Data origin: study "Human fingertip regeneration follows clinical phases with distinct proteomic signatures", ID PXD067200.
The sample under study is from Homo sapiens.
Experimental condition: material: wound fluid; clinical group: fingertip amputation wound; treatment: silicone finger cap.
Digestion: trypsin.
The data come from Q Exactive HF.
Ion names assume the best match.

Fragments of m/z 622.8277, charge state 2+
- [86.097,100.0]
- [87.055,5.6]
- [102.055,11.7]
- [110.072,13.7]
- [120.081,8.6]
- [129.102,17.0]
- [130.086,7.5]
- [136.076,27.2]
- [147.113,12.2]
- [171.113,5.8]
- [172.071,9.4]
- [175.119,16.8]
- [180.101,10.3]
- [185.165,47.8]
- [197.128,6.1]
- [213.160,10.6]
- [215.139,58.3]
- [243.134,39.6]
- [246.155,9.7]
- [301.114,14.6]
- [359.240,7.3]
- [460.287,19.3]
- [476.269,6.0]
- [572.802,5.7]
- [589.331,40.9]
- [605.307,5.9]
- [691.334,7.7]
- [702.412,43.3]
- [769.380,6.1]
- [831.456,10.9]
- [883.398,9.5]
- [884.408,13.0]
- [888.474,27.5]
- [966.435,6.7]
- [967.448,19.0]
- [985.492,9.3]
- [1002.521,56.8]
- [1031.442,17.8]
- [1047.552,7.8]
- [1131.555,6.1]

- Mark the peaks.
  86.10 (imm. L/I); 87.06 (imm. N); 102.06 (imm. E); 172.07 (internal NG); 175.12 (y1); 215.14 (a2); 243.13 (b2); 246.16 (y2); 301.11 (internal ENG); 359.24 (y3); 460.29 (y4); 589.33 (y5); 702.41 (y6); 831.46 (y7); 888.47 (y8); 985.49 (y9-NH3); 1002.52 (y9); 1131.56 (y10)

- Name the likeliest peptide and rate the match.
  LENGEIETIAR [0.99]

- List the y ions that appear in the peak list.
  y1, y2, y3, y4, y5, y6, y7, y8, y9 and y10.

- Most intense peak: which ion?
  m/z: 86.097 | Ion: imm. L/I | Description: the immonium ion of leucine or isoleucine

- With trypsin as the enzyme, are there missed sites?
  Zero.

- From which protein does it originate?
  Adipocyte plasma membrane-associated protein (APMAP, Q9HDC9), residues 124 to 134.